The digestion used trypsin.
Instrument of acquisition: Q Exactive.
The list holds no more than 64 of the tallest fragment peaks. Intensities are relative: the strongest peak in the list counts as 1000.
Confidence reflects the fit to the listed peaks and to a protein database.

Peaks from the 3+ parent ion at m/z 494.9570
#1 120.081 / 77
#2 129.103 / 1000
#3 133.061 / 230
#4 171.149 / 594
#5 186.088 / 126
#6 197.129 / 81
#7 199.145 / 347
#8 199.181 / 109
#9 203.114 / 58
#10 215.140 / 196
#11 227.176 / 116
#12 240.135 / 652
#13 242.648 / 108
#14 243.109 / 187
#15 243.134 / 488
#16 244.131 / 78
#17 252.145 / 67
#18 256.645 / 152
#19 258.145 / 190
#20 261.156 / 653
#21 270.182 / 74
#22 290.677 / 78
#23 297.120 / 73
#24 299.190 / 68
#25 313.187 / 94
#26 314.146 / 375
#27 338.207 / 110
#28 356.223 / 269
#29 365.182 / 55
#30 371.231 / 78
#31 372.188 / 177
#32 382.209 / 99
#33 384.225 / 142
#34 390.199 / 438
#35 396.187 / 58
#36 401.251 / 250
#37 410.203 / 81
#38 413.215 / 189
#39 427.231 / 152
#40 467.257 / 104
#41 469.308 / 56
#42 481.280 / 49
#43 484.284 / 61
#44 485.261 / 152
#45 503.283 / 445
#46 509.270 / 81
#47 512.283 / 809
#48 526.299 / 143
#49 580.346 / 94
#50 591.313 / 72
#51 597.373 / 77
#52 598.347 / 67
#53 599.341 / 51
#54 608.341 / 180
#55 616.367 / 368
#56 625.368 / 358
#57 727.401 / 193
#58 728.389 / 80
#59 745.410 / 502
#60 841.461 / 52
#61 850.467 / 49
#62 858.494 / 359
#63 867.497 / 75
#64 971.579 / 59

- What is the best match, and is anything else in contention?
  * VVANQIIELLEKN: 99%

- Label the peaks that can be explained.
  133.061	y1
171.149	a2
186.088	int AN
199.145	b2
199.181	int II-CO
215.140	int IE-CO
227.176	int II
240.135	int EK-H2O
243.109	int NQ
243.134	int IE
244.131	y2-NH3
252.145	y4^2+
258.145	int EK
261.156	y2
270.182	b3
314.146	int ANQ
338.207	int IIE-H2O
356.223	int IIE
371.231	int LEK
372.188	y3-H2O
384.225	b4
390.199	y3
413.215	int VANQ
427.231	int ANQI
469.308	int IIEL
484.284	a5
485.261	int ELLE
503.283	y4
512.283	b5
597.373	a6
599.341	y5-NH3
608.341	b6-NH3
616.367	y5
625.368	b6
727.401	y6-H2O
728.389	y6-NH3
745.410	y6
841.461	y7-NH3
850.467	b8-NH3
858.494	y7
867.497	b8
971.579	y8

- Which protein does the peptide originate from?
  Shikimate kinase 1 (aroK, Q7NA55), residues 161 to 173.